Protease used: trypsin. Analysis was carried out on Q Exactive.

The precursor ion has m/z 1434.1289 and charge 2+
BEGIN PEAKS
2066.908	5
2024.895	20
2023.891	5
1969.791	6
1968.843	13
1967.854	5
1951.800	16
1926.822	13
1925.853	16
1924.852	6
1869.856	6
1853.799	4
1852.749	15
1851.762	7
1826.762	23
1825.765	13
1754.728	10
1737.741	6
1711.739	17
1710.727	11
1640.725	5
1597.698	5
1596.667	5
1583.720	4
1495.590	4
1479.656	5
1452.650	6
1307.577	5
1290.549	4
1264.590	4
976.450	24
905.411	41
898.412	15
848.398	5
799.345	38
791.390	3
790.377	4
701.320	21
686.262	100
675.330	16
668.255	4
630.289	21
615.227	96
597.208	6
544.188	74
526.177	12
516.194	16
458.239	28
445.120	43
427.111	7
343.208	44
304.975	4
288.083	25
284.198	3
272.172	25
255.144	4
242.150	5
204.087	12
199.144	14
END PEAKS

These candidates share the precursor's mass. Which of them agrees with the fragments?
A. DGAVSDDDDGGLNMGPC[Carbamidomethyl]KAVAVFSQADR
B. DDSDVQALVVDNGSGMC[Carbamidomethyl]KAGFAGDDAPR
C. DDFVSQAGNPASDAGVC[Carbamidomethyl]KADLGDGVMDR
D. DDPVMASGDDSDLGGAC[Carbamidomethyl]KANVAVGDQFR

Answer B: DDSDVQALVVDNGSGMC[Carbamidomethyl]KAGFAGDDAPR. Ion matches (b and y): 0 for A, 15 for B, 0 for C and 0 for D.

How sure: confident, 99%
Identified fragments: y2 (272.17), y3 (343.21), y4 (458.24), y6 (630.29), y7 (701.32), y8 (848.40), y9 (905.41), y10 (976.45), y12 (1264.59), y14 (1452.65), y16 (1596.67), y17 (1710.73), y18 (1825.77), y19 (1924.85), y20 (2023.89), y2-NH3 (255.14), internal ALV (284.20), internal GDD (288.08), y17+i (1711.74), y18+i (1826.76)